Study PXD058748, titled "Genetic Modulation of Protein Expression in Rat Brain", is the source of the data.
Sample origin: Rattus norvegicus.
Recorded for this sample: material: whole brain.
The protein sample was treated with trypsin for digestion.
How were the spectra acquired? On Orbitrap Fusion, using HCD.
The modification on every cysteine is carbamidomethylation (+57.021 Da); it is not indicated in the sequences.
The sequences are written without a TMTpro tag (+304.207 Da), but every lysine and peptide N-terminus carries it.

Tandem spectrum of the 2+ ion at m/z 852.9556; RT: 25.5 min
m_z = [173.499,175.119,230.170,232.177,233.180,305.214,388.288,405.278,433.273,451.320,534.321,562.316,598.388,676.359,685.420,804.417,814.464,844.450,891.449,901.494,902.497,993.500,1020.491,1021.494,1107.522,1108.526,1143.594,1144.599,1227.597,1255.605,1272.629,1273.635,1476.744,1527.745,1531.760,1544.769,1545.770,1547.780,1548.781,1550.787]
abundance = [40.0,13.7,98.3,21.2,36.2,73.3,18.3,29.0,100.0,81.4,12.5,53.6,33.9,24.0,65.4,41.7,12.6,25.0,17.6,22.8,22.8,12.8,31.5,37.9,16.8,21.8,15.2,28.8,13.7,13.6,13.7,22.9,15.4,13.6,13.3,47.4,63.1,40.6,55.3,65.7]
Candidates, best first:
* QEGGQSESFK - 99%
Molecular formula: C61[13C]14H119N15[15N]4O25 | Mass error: -0.5 ppm | Intensity explained: 55% | Backbone bonds with an ion: 8 of 9 | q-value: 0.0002 | Precursor neutral mass: 1703.897 Da
Assignments:
ion	m/z
y1	451.320
y2	598.388
y3	685.420
y4	814.464
y5	901.494
y8	1143.594
y9	1272.629
b1	433.273
b2	562.316
b4	676.359
b5	804.417
b6	891.449
b7	1020.491
b8	1107.522
y9-NH3	1255.605
a1	405.278
a2	534.321
p-NH3(2+)	844.450
whole tag	305.214
y5 13C	902.497
b7 13C	1021.494
b8 13C	1108.526